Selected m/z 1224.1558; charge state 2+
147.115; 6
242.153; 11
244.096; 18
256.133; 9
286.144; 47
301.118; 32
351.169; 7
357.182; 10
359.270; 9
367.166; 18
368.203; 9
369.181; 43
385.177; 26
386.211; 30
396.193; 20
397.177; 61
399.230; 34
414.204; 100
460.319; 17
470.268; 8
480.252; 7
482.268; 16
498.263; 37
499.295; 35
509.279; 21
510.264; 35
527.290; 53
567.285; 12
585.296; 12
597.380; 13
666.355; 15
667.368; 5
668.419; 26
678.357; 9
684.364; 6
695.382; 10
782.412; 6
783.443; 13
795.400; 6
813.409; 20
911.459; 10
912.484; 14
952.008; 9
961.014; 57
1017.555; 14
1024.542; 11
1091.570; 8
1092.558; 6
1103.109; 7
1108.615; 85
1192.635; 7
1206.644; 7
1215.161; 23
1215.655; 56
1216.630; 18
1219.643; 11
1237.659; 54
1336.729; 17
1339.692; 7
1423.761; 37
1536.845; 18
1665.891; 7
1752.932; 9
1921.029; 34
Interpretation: QDGLLPASELSVEPVEDAHTLVK (99%)
Mods: none | Chemical formula: C107H175N27O38 | Calculated mass: 2446.2591 Da | Error: +15.5 ppm | Bonds covered: 18 of 22 | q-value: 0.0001 | Protein match: 30S ribosomal protein S1 (rpfA, A0A1D2LUN4) | Location: 40-62 | Taxon: Brochothrix thermosphacta | Precursor neutral mass: 2446.297 Da | Residues whose order the peaks leave open: Q1-D2, P6-A7, P14-V15, L21-V22
Assigned peaks:
147.115	y1
244.096	b2
256.133	int. PAS
286.144	int. DGL
301.118	b3
359.270	y3
385.177	int. PASE
386.211	a4
396.193	b4-H2O
397.177	b4-NH3
399.230	int. DGLL
414.204	b4
460.319	y4
498.263	int. PASEL
499.295	a5
509.279	b5-H2O
510.264	b5-NH3
527.290	b5
585.296	int. PASELS
597.380	y5
668.419	y6
678.357	b7-NH3
695.382	b7
782.412	b8
783.443	y7
911.459	b9
912.484	y8
952.008	y18-H2O 2+
961.014	y18 2+
1017.555	y19 2+
1024.542	b10
1092.558	b21-H2O 2+
1108.615	y10
1192.635	b12-H2O
1219.643	y11-H2O
1237.659	y11
1336.729	y12
1339.692	b13
1423.761	y13
1536.845	y14
1665.891	y15
1752.932	y16
1921.029	y18

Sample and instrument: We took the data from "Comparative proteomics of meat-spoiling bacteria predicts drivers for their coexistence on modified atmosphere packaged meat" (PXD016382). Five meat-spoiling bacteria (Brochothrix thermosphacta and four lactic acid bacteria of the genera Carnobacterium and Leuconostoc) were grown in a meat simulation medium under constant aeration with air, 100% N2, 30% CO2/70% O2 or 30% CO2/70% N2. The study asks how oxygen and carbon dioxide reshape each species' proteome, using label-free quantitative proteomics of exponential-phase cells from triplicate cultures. The sample: material: bacterial cells; medium: meat simulation medium; time: exponential growth phase. The protease used was trypsin. Acquisition: HCD on Q Exactive HF-X.